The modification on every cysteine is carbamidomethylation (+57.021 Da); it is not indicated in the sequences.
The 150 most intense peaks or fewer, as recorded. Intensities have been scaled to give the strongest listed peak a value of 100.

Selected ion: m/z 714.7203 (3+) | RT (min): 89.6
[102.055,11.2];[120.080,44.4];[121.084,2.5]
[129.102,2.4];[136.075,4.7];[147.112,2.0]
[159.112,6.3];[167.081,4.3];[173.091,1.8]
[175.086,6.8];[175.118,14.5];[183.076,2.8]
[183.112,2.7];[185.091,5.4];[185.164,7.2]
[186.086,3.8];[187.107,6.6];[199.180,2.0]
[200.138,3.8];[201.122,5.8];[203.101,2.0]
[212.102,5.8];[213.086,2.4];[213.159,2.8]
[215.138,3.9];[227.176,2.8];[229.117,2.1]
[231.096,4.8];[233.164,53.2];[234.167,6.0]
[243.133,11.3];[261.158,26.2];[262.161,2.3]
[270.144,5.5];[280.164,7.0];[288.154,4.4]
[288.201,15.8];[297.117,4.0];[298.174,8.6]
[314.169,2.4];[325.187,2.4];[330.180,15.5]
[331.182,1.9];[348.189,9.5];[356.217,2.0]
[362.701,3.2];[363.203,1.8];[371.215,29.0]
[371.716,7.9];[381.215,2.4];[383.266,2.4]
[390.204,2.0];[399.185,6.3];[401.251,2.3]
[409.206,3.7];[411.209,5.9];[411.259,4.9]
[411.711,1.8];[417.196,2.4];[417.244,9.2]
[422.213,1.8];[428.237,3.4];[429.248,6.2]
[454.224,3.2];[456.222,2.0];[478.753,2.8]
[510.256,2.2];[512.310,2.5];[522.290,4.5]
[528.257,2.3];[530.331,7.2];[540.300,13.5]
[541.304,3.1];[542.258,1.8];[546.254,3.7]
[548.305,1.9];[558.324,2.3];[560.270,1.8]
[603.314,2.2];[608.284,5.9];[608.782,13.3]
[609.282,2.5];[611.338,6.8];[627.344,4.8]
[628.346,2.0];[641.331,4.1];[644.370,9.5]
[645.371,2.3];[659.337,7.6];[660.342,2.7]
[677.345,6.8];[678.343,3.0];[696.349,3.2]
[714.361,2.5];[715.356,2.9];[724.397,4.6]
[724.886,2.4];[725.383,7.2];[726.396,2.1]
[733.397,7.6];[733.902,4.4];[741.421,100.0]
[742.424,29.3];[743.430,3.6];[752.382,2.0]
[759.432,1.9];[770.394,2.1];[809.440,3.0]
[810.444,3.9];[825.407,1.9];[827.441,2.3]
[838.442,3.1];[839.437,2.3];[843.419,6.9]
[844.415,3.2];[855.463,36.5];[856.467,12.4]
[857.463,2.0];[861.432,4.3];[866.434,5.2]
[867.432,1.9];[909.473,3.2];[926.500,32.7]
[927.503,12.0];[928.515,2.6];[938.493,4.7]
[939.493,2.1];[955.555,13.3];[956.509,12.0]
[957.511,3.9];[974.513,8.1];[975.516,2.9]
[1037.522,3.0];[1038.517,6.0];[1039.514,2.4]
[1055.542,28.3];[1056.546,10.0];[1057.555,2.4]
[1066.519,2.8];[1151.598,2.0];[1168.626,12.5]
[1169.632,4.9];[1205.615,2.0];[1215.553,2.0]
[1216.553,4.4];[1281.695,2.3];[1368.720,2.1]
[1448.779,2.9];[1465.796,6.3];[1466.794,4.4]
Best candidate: FLSVTEPSLLEANPNLEIR
Match confidence: 99%
Modifications: none
Molecular formula: C96H156N24O31
Precursor mass error: +1.0 ppm
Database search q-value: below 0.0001
Observed mass: 2141.139 Da
Order not shown by the fragments: F1-L2, V4-T5, P7-S8
Fragment annotation: {"175.118": "y(1)", "288.201": "y(2)", "417.244": "y(3)", "530.331": "y(4)", "644.370": "y(5)", "741.421": "y(6)", "371.215": "y(6)^2", "855.463": "y(7)", "428.237": "y(7)^2", "926.500": "y(8)", "1055.542": "y(9)", "1168.626": "y(10)", "1465.796": "y(13)", "733.397": "y(13)^2", "261.158": "b(2)", "348.189": "b(3)", "548.305": "b(5)", "677.345": "b(6)", "861.432": "b(8)", "974.513": "b(9)", "627.344": "y(5)-NH3", "724.397": "y(6)-NH3", "362.701": "y(6)-NH3^2", "838.442": "y(7)-NH3", "909.473": "y(8)-NH3", "1038.517": "y(9)-NH3", "1151.598": "y(10)-NH3", "1448.779": "y(13)-NH3", "724.886": "y(13)-NH3^2", "330.180": "b(3)-H2O", "429.248": "b(4)-H2O", "659.337": "b(6)-H2O", "843.419": "b(8)-H2O", "956.509": "b(9)-H2O", "233.164": "a(2)", "159.112": "int(SV-CO)", "167.081": "int(PS-H2O)", "183.112": "int(LS-H2O)", "185.091": "int(PS)", "186.086": "int(AN)", "187.107": "int(SV)", "199.180": "int(LL-CO)", "201.122": "int(LS)", "203.101": "int(TE-CO)", "212.102": "int(NP)", "213.086": "int(TE-H2O)", "215.138": "int(LE-CO)", "227.176": "int(LL)", "231.096": "int(TE)", "243.133": "int(LE)", "270.144": "int(SVT-H2O)", "280.164": "int(PSL-H2O)", "288.154": "int(SVT)", "298.174": "int(PSL)", "314.169": "int(LEA)", "325.187": "int(PNL)", "356.217": "int(LLE)", "411.259": "int(PSLL)", "417.196": "int(SVTE)", "454.224": "int(PNLE)", "540.300": "int(PSLLE)", "611.338": "int(PSLLEA)", "102.055": "immonium E", "120.080": "immonium F", "121.084": "immonium F iso1", "234.167": "a(2) iso1", "262.161": "b(2) iso1", "331.182": "b(3)-H2O iso1", "363.203": "y(6)-NH3^2 iso1", "371.716": "y(6)^2 iso1", "541.304": "int(PSLLE) iso1", "628.346": "y(5)-NH3 iso1", "645.371": "y(5) iso1", "660.342": "b(6)-H2O iso1", "678.343": "b(6) iso1", "733.902": "y(13)^2 iso1", "742.424": "y(6) iso1", "743.430": "y(6) iso2", "844.415": "b(8)-H2O iso1", "856.467": "y(7) iso1", "857.463": "y(7) iso2", "927.503": "y(8) iso1", "957.511": "b(9)-H2O iso1", "975.516": "b(9) iso1", "1039.514": "y(9)-NH3 iso1", "1056.546": "y(9) iso1", "1057.555": "y(9) iso2", "1169.632": "y(10) iso1", "1466.794": "y(13) iso1"}

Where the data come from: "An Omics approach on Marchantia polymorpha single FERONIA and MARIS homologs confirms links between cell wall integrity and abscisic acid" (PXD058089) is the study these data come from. Material from Marchantia polymorpha was analysed. Recorded for this sample: run type: fraction series; material: thallus with rhizoids; pooled conditions: Tak-1, Tak-2, Mpfer-1, Mpmri-1; extract: strong cation exchange fractionation; fraction: SCX fraction 8. The peptides result from digestion with trypsin. Run on Q Exactive Plus, fragmented with HCD.